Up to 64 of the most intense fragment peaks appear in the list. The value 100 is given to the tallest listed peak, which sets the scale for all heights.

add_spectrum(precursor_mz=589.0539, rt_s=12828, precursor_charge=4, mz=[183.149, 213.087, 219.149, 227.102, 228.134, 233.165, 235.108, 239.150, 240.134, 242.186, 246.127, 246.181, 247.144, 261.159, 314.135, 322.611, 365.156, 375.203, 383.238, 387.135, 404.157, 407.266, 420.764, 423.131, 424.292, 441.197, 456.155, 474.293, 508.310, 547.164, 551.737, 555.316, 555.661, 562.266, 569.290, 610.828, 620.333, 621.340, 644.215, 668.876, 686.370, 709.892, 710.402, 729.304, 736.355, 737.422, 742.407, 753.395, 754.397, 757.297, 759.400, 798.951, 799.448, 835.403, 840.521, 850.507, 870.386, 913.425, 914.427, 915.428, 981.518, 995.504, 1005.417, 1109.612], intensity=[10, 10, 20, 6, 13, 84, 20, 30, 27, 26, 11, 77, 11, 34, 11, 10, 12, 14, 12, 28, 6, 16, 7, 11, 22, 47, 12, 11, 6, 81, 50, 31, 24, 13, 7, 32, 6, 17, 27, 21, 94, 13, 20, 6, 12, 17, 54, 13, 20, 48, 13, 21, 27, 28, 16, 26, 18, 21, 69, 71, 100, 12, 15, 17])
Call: C[Carbamidomethyl]PEC[Carbamidomethyl]PLLFVQKPELMQHVK (near certain, 99%)
Modified residues: carbamidomethylation on C1 and carbamidomethylation on C4 | Chemical formula: C105H169N27O28S3 | Intensity explained: 39% | Cleavages seen: 11 of 18 | From protein: Zinc finger protein 592 (ZNF592, Q92610) | Protein's organism: Homo sapiens | Precursor neutral mass: 2352.186 Da
Ion assignments: y2 246.181, y3 383.238, y8 981.518, y9 1109.612, y9 2+ 555.316, y11 2+ 668.876, y12 2+ 742.407, y13 2+ 798.951, b3 387.135, b4 547.164, b5 644.215, b6 757.297, b7 870.386, b18 3+ 736.355, y10-NH3 2+ 610.828, b15-NH3 2+ 913.425, a6 729.304, int(FVQ) 375.203, y13 2+ isotope 799.448

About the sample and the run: Sample organism: Homo sapiens. Sample details: material: peripheral blood mononuclear cell nuclear extract; treatment: none (nuclear proteome); extract: nuclear extract, FASP digest; method: label-free, SAX fractionation; fraction: SAX pH 8. Digest: trypsin. Acquired with HCD fragmentation.